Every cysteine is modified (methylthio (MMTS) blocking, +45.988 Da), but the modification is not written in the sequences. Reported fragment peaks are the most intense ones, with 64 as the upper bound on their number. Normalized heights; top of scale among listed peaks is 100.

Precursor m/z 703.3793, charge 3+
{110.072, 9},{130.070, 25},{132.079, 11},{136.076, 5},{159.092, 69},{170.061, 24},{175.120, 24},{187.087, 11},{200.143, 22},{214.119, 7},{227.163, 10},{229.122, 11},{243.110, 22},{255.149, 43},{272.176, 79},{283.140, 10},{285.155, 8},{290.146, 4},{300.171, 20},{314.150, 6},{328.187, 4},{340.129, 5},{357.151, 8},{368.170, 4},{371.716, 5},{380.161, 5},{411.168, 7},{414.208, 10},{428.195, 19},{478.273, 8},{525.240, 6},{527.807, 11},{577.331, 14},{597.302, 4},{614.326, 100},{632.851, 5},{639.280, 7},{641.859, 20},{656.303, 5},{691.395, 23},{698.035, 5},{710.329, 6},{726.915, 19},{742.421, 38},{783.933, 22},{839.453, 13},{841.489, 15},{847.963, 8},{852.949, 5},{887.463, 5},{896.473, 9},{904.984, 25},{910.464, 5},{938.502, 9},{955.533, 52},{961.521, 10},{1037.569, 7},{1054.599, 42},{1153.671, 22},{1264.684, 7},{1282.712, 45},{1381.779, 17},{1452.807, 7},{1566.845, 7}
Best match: WLNQNAVEVVNVKPQVDR (firm, 99%)
Modifications: none; Error: -0.6 ppm; Explained intensity: 75%; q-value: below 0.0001; Source protein: adenosylhomocysteinase (AHCY, A0A8V0ZZJ0); Measured neutral mass: 2107.116 Da
What each peak is: y1 = 175.120, y2 = 290.146, y5 = 614.326, y6 = 742.421, y6^2 = 371.716, y7 = 841.489, y8 = 955.533, y8^2 = 478.273, y9 = 1054.599, y9^2 = 527.807, y10 = 1153.671, y10^2 = 577.331, y11 = 1282.712, y11^2 = 641.859, y12 = 1381.779, y12^2 = 691.395, y13 = 1452.807, y13^2 = 726.915, y14 = 1566.845, y14^2 = 783.933, y15^2 = 847.963, y16^2 = 904.984, y17^2 = 961.521, b2 = 300.171, y5-NH3 = 597.302, y8-NH3 = 938.502, y9-NH3 = 1037.569, y11-H2O^2 = 632.851, y15-NH3^2 = 839.453, y16-NH3^2 = 896.473, b4-NH3 = 525.240, b6-NH3 = 710.329, a2 = 272.176, VN internal = 214.119, NQ internal = 243.110, NAV internal = 285.155, VEV internal = 328.187, NQN internal = 357.151, Imm-W = 159.092

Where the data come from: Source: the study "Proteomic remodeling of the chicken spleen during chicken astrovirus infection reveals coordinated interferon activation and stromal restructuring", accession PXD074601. Sample: Gallus gallus. Sample conditions: strain: specific-pathogen-free White Leghorn; material: spleen; time: 4 days post-infection. The digestion used trypsin. Mass spectrometer: Q Exactive.